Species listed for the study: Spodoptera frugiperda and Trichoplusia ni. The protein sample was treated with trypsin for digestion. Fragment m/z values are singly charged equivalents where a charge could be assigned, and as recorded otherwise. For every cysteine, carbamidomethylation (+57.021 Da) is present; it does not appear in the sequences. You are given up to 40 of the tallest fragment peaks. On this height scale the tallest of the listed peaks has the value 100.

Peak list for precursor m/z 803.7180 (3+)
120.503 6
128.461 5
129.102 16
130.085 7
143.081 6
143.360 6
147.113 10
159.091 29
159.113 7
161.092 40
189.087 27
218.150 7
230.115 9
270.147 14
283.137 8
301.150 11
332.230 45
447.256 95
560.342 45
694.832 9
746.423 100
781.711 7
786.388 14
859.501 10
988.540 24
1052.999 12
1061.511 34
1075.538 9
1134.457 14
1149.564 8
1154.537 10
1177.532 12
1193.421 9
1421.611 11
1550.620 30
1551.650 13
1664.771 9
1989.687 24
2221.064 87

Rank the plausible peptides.
TSVCARPEFEEDEIWLN(deam)GKK (almost certain, 99%)

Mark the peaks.
129.102 y1-H2O; 130.085 y1-NH3; 147.113 y1; 159.091 W immonium; 161.092 a2; 189.087 b2; 270.147 b3-H2O; 301.150 internal-N(deam)GK; 332.230 y3; 447.256 y4; 560.342 y5; 746.423 y6; 859.501 y7; 988.540 y8; 1052.999 y17-NH3²⁺; 1061.511 y17²⁺; 1154.537 y19²⁺; 1177.532 b10; 1421.611 b12; 1550.620 b13; 2221.064 y18

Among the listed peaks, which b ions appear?
b2, b10, b12 and b13.

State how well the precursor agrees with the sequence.
The theoretical m/z is 803.7179, which gives an error of +0.1 ppm.

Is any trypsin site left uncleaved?
Cleavage did not occur after K19; the total is 1.

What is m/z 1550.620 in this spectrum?
m/z 1550.620 is b13: the first 13 residues (TSVCARPEFEEDE), charge 1+.